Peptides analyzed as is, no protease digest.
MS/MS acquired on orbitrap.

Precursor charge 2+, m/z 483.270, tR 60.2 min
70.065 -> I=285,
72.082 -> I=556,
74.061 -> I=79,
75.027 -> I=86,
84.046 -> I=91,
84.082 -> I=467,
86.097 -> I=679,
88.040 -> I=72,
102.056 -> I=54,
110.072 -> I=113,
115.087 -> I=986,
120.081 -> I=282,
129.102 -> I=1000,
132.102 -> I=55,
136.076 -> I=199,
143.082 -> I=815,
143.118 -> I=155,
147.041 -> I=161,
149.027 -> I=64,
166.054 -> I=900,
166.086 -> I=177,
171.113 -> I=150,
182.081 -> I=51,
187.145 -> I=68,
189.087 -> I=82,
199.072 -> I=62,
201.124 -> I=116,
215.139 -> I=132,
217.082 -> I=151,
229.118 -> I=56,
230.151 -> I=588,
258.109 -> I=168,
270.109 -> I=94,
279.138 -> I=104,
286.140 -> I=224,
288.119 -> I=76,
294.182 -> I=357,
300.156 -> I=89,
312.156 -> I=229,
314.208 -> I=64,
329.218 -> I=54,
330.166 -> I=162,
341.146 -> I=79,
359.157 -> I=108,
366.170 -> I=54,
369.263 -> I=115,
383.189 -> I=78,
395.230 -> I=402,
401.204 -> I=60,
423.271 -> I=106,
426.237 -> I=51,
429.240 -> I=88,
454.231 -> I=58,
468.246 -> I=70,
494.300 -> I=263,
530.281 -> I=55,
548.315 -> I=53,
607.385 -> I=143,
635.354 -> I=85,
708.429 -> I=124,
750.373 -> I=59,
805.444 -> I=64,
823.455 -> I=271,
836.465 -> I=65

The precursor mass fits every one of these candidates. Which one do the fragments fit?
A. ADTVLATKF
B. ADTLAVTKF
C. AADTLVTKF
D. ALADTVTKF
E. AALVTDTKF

The answer is AADTLVTKF, option C. Matched b and y ion counts: 4 for A, 6 for B, 10 for C, 4 for D and 5 for E.

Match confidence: 0.99
Peak assignments: [(115.087, "a_2"), (143.082, "b_2"), (86.097, "imm L/I"), (230.151, "int TK"), (72.082, "imm V"), (84.082, "imm K-NH3"), (395.230, "y_3"), (294.182, "y_2"), (120.081, "imm F"), (823.455, "y_7"), (494.300, "y_4"), (312.156, "int DTL-H2O"), (166.086, "y_1"), (258.109, "b_3"), (330.166, "int DTL"), (217.082, "int DT"), (607.385, "y_5"), (215.139, "int TL"), (708.429, "y_6"), (201.124, "int VT"), (359.157, "b_4"), (270.109, "int ADT-H2O"), (189.087, "int DT-CO"), (341.146, "b_4-H2O"), (74.061, "imm T"), (288.119, "int ADT"), (88.040, "imm D"), (187.145, "int TL-CO"), (805.444, "y_7-H2O"), (314.208, "int TLV"), (199.072, "int DT-H2O"), (401.204, "int ADTL"), (454.231, "b_5-H2O"), (329.218, "int VTK")]